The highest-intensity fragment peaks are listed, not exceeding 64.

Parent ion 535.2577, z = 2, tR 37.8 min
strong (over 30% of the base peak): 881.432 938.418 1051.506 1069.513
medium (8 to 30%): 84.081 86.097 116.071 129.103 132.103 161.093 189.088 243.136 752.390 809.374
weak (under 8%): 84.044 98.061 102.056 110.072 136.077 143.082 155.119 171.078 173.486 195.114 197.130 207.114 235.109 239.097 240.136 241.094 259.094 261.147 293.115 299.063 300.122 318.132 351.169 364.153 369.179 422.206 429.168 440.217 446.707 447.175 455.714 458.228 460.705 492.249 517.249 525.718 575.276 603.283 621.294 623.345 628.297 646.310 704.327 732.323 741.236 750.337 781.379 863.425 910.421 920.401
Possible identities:
* STEEKAYEI, 99%
Monoisotopic mass: 1068.4975 Da
Matched intensity: 74%
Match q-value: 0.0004
Protein's organism: Homo sapiens
Measured neutral mass: 1068.501 Da
Residues the ladder does not order: S1-T2
Marked peaks: 84.044: E-H2O immonium, 84.081: K-NH3 immonium, 86.097: L/I immonium, 102.056: E immonium, 132.103: y1, 136.077: Y immonium, 161.093: a2, 171.078: b2-H2O, 189.088: b2, 207.114: AY-CO internal, 235.109: AY internal, 243.136: y2-H2O, 259.094: EE internal, 261.147: y2, 293.115: YE internal, 300.122: b3-H2O, 318.132: b3, 364.153: AYE internal, 429.168: b4-H2O, 447.175: b4, 458.228: EEKA internal, 460.705: b8-H2O++, 492.249: EKAY internal, 575.276: b5, 623.345: y5, 628.297: b6-H2O, 646.310: b6, 752.390: y6, 781.379: a7, 809.374: b7, 863.425: y7-H2O, 881.432: y7, 910.421: a8, 920.401: b8-H2O, 938.418: b8, 1069.513: precursor

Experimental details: The sample was obtained from Homo sapiens. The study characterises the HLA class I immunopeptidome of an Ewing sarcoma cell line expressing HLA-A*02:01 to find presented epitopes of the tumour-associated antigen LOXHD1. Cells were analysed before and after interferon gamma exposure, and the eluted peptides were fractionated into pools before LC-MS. Conditions of this sample: run type: fraction series; strain: SK-N-MC expressing HLA-A*02:01; material: cells; health: Ewing sarcoma; treatment: untreated; extract: HLA class I peptides (bb7.2 immunoprecipitation); fraction: 4. Protease: none. MS/MS acquired on Orbitrap Fusion.